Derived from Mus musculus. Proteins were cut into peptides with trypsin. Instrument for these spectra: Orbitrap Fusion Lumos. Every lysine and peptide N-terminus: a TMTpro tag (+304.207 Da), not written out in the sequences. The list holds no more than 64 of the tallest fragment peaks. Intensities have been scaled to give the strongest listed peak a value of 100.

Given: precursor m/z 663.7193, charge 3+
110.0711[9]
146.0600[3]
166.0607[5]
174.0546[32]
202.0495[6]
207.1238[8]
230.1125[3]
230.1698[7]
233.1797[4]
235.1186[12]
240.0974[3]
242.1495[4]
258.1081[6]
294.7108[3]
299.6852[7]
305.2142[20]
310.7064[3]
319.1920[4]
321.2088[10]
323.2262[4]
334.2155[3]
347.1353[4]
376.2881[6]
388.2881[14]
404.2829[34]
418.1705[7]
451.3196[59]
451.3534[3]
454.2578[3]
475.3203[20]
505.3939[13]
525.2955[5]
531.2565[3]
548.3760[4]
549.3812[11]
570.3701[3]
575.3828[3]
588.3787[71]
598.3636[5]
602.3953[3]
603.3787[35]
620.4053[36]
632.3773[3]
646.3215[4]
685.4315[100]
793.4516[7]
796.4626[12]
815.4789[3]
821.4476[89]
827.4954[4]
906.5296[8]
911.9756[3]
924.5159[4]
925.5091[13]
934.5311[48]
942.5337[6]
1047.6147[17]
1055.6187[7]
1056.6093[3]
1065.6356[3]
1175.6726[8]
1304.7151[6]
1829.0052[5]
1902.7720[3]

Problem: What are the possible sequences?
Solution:
1. VAQW[Dioxidation]LIQEPHK (fairly confident)

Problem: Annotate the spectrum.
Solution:
m/z 110.0711: immonium H
m/z 207.1238: int PH-CO
m/z 230.1125: int QE-CO
m/z 235.1186: int PH
m/z 240.0974: int QE-H2O
m/z 242.1495: int IQ
m/z 258.1081: int QE
m/z 305.2142: cleaved tag
m/z 347.1353: int QW[Dioxidation]
m/z 376.2881: a1
m/z 404.2829: b1
m/z 418.1705: int AQW[Dioxidation]
m/z 451.3196: y1
m/z 475.3203: b2
m/z 531.2565: int AQW[Dioxidation]L
m/z 570.3701: y2-H2O
m/z 575.3828: a3
m/z 588.3787: y2
m/z 603.3787: b3
m/z 685.4315: y3
m/z 793.4516: a4
m/z 796.4626: y4-H2O
m/z 821.4476: b4
m/z 924.5159: y5-H2O
m/z 925.5091: y5-NH3
m/z 934.5311: b5
m/z 942.5337: y5
m/z 1047.6147: b6
m/z 1055.6187: y6
m/z 1175.6726: b7
m/z 1304.7151: b8

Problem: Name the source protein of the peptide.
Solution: Adenosine kinase (Adk, P55264), residues 88 to 98.

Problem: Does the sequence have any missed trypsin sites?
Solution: No site was missed.

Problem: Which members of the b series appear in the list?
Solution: b1, b2, b3, b4, b5, b6, b7 and b8.

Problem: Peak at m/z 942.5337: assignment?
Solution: Ion: y5. m/z: 942.5337. Corresponds to the last 5 residues (QEPHK), charge 1+.